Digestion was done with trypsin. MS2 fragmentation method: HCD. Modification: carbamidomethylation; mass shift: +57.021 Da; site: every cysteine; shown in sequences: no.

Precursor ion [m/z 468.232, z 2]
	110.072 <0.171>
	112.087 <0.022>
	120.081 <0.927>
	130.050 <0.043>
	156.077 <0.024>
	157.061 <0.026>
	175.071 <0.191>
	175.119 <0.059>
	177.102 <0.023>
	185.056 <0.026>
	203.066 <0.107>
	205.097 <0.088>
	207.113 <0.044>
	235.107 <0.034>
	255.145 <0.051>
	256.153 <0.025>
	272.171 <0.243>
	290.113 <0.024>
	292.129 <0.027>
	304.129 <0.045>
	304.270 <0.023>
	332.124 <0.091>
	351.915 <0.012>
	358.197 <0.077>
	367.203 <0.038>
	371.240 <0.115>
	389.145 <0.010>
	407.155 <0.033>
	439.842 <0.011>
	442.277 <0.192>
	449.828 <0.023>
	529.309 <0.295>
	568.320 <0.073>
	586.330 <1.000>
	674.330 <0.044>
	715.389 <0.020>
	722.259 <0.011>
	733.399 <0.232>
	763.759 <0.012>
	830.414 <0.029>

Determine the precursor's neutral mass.
From (m/z − 1.00728) × 2 we get 934.449 Da.

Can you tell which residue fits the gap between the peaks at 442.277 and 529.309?
The peaks are 87.032 apart, matching serine (S) with residue mass 87.032.

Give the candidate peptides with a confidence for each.
DSFGSAVPR
Conf.: confident

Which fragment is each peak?
y6+ (586.330) | F immonium (120.081) | y5+ (529.309) | y2+ (272.171) | y7+ (733.399) | y4+ (442.277) | a2+ (175.071) | y3+ (371.240) | b2+ (203.066) | b3-H2O+ (332.124) | FG internal (205.097) | y7-H2O++ (358.197) | y6-H2O+ (568.320) | y1+ (175.119) | y2-NH3+ (255.145) | SF-CO internal (207.113) | y7++ (367.203) | SF internal (235.107) | b4+ (407.155) | SFG internal (292.129) | b2-H2O+ (185.056) | y5-H2O++ (256.153) | FG-CO internal (177.102) | R-NH3 immonium (112.087) | y7-H2O+ (715.389) | b4-H2O+ (389.145)

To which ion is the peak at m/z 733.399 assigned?
Peak m/z 733.399 -> y7+: the last 7 residues (FGSAVPR), charge 1+.

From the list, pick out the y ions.
y1, y2, y3, y4, y5, y6 and y7.

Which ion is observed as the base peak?
That's y6+ at m/z 586.330, in other words the last 6 residues (GSAVPR), charge 1+.